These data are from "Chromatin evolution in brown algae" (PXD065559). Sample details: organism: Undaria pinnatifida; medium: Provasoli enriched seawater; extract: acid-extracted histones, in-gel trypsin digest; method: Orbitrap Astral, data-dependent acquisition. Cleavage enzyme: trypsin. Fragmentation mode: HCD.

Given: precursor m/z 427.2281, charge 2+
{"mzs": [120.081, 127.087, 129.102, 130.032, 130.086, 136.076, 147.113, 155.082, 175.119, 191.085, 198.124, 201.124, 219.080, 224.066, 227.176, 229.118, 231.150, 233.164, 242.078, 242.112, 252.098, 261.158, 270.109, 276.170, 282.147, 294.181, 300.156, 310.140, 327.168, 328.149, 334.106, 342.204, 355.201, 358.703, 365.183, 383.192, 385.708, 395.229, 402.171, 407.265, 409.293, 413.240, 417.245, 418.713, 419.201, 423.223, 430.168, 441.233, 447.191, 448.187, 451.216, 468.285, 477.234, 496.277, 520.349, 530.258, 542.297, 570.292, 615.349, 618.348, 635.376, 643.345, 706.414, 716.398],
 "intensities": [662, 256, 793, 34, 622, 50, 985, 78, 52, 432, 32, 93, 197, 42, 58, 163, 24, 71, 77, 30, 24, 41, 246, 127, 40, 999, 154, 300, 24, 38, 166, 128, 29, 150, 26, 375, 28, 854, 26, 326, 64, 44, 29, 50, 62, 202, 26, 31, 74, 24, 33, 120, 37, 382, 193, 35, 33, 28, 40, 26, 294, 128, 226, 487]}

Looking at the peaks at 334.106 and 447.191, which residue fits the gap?
Gap 113.085: leucine or isoleucine (L/I), residue mass 113.084.

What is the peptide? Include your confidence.
M[Oxidation]ADILFK, very strong

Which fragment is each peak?
  120.081 imm. F
  129.102 y1-H2O
  130.086 y1-NH3
  147.113 y1
  155.082 b2-CH4SO
  191.085 a2
  201.124 DI-CO internal
  219.080 b2
  227.176 IL internal
  229.118 DI internal
  233.164 LF-CO internal
  261.158 LF internal
  270.109 b3-CH4SO
  276.170 y2-H2O
  294.181 y2
  300.156 ADI internal
  334.106 b3
  342.204 DIL internal
  383.192 b4-CH4SO
  395.229 precursor-CH4SO++
  407.265 y3
  413.240 ADIL internal
  418.713 precursor-NH3++
  447.191 b4
  496.277 b5-CH4SO
  520.349 y4
  618.348 y5-NH3
  635.376 y5
  643.345 b6-CH4SO
  706.414 y6

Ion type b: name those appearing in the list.
b2, b3 and b4.

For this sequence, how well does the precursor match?
Referenced to the computed m/z of 427.2280, the error is +0.1 ppm.

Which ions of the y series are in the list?
y1, y2, y3, y4, y5 and y6.

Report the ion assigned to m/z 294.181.
The signal at m/z 294.181 corresponds to y2, namely the last 2 residues (FK), charge 1+.